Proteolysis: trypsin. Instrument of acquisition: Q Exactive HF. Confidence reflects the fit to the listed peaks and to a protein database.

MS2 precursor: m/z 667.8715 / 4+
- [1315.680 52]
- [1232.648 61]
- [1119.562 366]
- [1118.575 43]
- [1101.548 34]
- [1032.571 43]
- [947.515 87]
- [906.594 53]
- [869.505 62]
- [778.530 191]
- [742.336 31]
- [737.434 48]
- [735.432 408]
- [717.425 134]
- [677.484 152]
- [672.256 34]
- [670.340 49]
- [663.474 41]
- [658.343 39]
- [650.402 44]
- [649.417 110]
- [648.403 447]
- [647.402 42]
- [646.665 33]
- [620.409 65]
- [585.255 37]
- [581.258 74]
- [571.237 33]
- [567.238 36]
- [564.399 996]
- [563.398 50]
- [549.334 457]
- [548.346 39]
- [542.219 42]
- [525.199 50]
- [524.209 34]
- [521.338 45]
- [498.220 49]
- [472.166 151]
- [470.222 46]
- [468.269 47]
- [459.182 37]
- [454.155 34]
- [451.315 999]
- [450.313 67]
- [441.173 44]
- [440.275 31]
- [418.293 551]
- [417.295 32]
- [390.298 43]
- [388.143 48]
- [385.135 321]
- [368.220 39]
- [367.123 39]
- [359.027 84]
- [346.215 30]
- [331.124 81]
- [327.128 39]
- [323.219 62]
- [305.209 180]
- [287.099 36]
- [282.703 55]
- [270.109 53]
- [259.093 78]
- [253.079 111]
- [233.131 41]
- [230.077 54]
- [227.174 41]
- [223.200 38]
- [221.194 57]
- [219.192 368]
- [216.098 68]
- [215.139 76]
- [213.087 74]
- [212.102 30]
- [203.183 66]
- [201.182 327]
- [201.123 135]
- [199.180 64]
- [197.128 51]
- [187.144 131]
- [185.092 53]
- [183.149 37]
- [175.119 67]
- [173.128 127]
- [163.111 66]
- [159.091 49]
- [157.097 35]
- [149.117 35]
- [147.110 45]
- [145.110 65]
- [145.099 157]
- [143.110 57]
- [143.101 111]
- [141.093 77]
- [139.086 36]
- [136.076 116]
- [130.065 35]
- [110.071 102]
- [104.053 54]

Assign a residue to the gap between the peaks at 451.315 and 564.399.
The gap equals 113.084 and corresponds to leucine or isoleucine (L/I), which has a residue mass of 113.084.

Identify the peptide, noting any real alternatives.
#1 [+304.2054]-LMVSPDGDITVTNDGATILK[+304.2054], probability 99%

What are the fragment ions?
451.315 y_1 | 564.399 y_2 | 418.293 b_1 | 549.334 b_2 | 648.403 b_3 | 735.432 b_4 | 1119.562 b_8 | 385.135 int PDGD | 778.530 y_4 | 305.209 tag ion | 677.484 y_3 | 201.123 int TV | 717.425 b_4-H2O | 187.144 int IT-CO | 173.128 int TV-CO | 947.515 b_6 | 331.124 int TND | 215.139 int IT | 213.087 int PD | 216.098 int TN | 620.409 a_3 | 199.180 int IL-CO | 1232.648 b_9 | 282.703 y_2^2 | 230.077 int ND | 104.053 imm M | 270.109 int PDG | 906.594 y_6 | 185.092 int SP | 1315.680 b_10-H2O | 197.128 int IT-H2O | 498.220 int PDGDI | 388.143 int TNDG | 521.338 a_2 | 390.298 a_1 | 227.174 int IL | 287.099 int NDG | 157.097 int SP-CO | 1101.548 b_8-H2O

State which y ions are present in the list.
y1, y2, y3, y4 and y6.